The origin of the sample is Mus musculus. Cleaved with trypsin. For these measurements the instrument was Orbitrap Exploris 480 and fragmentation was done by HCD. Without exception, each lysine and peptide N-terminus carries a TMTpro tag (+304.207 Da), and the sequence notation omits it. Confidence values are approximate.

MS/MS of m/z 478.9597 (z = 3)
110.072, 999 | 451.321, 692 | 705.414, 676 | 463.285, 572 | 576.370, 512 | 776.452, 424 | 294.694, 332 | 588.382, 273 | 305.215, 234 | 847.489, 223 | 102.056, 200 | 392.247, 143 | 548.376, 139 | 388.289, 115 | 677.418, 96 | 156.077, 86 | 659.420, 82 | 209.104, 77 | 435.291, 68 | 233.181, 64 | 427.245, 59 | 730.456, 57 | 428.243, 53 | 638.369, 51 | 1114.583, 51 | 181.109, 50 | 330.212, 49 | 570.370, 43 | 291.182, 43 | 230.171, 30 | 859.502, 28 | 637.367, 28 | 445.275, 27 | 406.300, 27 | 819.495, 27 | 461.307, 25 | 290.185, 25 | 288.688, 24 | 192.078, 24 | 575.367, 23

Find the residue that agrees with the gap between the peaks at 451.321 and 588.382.
Peak-to-peak difference 137.061; matches histidine (H), residue mass 137.059.

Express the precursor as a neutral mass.
Neutral mass: 1433.857 Da; formula: (m/z − 1.00728) × 3.

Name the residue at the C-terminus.
K, that is, lysine.

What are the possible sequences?
SALEAAHK, very strong, 99%

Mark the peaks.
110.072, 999 [imm. H] | 451.321, 692 [y1] | 705.414, 676 [b4] | 463.285, 572 [b2] | 576.370, 512 [b3] | 776.452, 424 [b5] | 294.694, 332 [y2++] | 588.382, 273 [y2] | 305.215, 234 [intact tag] | 847.489, 223 [b6] | 102.056, 200 [imm. E] | 392.247, 143 [b1] | 548.376, 139 [a3] | 388.289, 115 [n/a] | 677.418, 96 [a4] | 156.077, 86 [n/a] | 659.420, 82 [y3] | 209.104, 77 [int AH] | 435.291, 68 [a2] | 233.181, 64 [n/a] | 427.245, 59 [n/a] | 730.456, 57 [y4] | 428.243, 53 [n/a] | 638.369, 51 [n/a] | 1114.583, 51 [n/a] | 181.109, 50 [int AH-CO] | 330.212, 49 [y3++] | 570.370, 43 [y2-H2O] | 291.182, 43 [n/a] | 230.171, 30 [n/a] | 859.502, 28 [y5] | 637.367, 28 [n/a] | 445.275, 27 [b2-H2O] | 406.300, 27 [n/a] | 819.495, 27 [a6] | 461.307, 25 [n/a] | 290.185, 25 [n/a] | 288.688, 24 [n/a] | 192.078, 24 [n/a] | 575.367, 23 [n/a]

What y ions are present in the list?
y1, y2, y3, y4 and y5.